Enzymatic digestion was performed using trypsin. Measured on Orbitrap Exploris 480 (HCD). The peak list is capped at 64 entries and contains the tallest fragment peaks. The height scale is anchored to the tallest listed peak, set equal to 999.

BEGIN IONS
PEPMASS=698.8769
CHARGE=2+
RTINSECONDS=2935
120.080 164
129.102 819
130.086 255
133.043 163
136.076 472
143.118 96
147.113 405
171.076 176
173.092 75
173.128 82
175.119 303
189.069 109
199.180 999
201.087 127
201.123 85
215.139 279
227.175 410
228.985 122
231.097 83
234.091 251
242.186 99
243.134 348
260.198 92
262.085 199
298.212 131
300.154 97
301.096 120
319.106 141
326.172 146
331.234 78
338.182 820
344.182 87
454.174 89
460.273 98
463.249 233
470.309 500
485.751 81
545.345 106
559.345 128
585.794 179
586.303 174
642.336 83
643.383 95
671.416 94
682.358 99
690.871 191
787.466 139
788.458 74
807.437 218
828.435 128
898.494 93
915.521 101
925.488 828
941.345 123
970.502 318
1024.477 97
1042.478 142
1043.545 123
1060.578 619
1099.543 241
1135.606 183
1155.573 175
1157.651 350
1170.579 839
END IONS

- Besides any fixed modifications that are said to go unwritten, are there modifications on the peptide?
  No modification to report.

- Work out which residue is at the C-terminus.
  K (lysine).

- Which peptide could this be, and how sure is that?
  1) LIAEYFDRLEK [highly likely, 95%]

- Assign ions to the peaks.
  120.080 is Imm-F, 129.102 is y1-H2O, 130.086 is y1-NH3, 136.076 is Imm-Y, 147.113 is y1, 199.180 is a2, 227.175 is b2, 298.212 is b3, 485.751 is y7++, 545.345 is y4, 585.794 is y9++, 642.336 is y10++, 807.437 is y6, 970.502 is y7, 1099.543 is y8, 1170.579 is y9

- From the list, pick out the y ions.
  y1, y4, y6, y7, y8, y9 and y10.

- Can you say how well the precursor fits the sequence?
  Against the calculated m/z of 698.8772, the error is -0.4 ppm.

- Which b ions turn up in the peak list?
  b2 and b3.

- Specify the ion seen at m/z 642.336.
  m/z 642.336 is identified as y10++, representing the last 10 residues (IAEYFDRLEK), charge 2+.